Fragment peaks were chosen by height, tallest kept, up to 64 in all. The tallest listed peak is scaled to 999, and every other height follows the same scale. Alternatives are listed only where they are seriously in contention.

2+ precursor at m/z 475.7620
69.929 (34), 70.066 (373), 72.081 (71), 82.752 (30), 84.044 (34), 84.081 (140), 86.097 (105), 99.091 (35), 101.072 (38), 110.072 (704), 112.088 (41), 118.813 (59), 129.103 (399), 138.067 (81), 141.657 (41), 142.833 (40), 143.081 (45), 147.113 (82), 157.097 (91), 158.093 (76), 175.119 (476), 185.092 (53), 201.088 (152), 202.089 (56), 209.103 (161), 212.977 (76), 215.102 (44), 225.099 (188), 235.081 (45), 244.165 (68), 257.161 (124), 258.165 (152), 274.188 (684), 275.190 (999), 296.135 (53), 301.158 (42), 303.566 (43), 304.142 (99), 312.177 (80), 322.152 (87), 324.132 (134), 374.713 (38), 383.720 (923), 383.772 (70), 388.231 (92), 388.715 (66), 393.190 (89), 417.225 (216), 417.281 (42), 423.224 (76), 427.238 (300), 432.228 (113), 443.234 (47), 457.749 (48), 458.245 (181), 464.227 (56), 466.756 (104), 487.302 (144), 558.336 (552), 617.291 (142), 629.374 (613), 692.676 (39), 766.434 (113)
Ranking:
1) PSHAAVVNR, probability 0.99
PTMs: none
Formula: C40H67N15O12
Calculated monoisotopic mass: 949.5094 Da
Bond coverage: 7 of 8
Neutral mass: 949.509 Da
Cleavage: one end was not made by the enzyme
Residues the ladder does not order: V7-N8
Explained peaks:
- P immonium, 70.066
- V immonium, 72.081
- H immonium, 110.072
- R-NH3 immonium, 112.088
- internal AA, 143.081
- a2, 157.097
- y1-NH3, 158.093
- y1, 175.119
- b2, 185.092
- internal HA, 209.103
- internal SH, 225.099
- internal SHA, 296.135
- b3-H2O, 304.142
- b3, 322.152
- y7 2+, 383.720
- y3, 388.231
- b4, 393.190
- y8 2+, 427.238
- b5, 464.227
- precursor-H2O 2+, 466.756
- y4, 487.302
- y5, 558.336
- y6, 629.374
- y7, 766.434

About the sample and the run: The sample originates from Bos taurus. Experimental condition: strain: German Holstein; material: kidney cortex and medulla; medium: total mixed ration, 15% crude protein. The protease here was trypsin. Measurements were performed with Q Exactive HF as the instrument.